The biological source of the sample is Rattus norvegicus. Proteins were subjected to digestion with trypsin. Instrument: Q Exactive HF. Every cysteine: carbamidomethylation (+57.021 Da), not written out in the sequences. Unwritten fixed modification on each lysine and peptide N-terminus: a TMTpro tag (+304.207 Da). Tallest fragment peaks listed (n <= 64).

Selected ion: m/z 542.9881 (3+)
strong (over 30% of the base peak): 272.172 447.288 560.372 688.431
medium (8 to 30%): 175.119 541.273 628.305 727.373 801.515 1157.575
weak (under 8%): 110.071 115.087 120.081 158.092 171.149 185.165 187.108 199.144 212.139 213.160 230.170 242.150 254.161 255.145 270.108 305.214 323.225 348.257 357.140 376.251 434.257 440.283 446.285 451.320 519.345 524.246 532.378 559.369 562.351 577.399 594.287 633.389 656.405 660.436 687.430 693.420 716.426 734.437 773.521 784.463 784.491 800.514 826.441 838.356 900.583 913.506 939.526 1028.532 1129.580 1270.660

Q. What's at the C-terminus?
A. R = arginine.

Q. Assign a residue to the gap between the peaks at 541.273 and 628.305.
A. The distance between the peaks is 87.032, which fits the residue mass of serine (S), 87.032.

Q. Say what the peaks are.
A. 175.119: y1 +R, 272.172: y2 +P, 541.273: y5 +PGD, 628.305: y6 +S, 727.373: y7 +V, 826.441: y8 +V, 939.526: y9 +L, 376.251: b1 +A, 447.288: b2 +A, 560.372: b3 +L, 688.431: b4 +Q, 801.515: b5 +L, 900.583: b6 +V, 158.092: y1-17, 254.161: y2-18, 255.145: y2-17, 524.246: y5-17, 784.491: b5-17, 348.257: a1, 532.378: a3, 660.436: a4, 773.521: a5, 171.149: int(VV-28), 185.165: int(LV-28), 187.108: int(VS), 199.144: int(VV), 213.160: int(LV), 242.150: int(LQ), 270.108: int(PGD), 357.140: int(SPGD), 305.214: whole tag

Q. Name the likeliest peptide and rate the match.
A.
1) AALQLVVSPGDPR	almost certain, 99%

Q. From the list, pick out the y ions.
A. y1, y2, y5, y6, y7, y8 and y9.